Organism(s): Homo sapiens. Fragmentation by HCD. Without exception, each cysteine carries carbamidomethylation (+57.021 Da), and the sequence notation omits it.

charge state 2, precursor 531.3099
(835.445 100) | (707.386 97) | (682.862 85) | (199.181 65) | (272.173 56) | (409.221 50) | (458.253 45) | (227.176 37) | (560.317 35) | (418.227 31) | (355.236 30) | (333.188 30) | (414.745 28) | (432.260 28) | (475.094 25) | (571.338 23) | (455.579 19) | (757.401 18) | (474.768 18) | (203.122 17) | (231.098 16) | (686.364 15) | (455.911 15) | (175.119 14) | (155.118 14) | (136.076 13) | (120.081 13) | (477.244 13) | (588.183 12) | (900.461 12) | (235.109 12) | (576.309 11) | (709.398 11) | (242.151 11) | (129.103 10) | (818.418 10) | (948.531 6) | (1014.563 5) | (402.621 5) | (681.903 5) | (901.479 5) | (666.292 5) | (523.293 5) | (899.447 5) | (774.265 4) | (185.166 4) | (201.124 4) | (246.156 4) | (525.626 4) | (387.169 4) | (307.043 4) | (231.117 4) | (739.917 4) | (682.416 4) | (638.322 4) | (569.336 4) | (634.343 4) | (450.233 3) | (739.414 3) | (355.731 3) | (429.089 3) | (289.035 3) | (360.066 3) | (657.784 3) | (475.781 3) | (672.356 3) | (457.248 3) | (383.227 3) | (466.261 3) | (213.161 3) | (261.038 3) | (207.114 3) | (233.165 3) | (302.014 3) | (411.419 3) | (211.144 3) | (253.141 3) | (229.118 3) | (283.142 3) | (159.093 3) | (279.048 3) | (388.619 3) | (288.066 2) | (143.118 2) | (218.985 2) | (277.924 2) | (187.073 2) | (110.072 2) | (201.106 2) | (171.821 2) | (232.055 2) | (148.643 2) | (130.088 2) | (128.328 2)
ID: LLQFQVSAR (0.99)
PTMs: none; Calculated monoisotopic mass: 1060.6029 Da; Matched intensity: 47%; Observed mass: 1060.605 Da; Order taken from the database: none
Explained peaks:
ion	m/z
y7	835.445
y6	707.386
a2	199.181
y7-18^2	409.221
b2	227.176
y5	560.317
y7^2	418.227
b3	355.236
y3	333.188
y4	432.260
y8^2	474.768
y1	175.119
imm(F)	120.081
internal-LQ	242.151
y7-17	818.418
y8	948.531
y2	246.156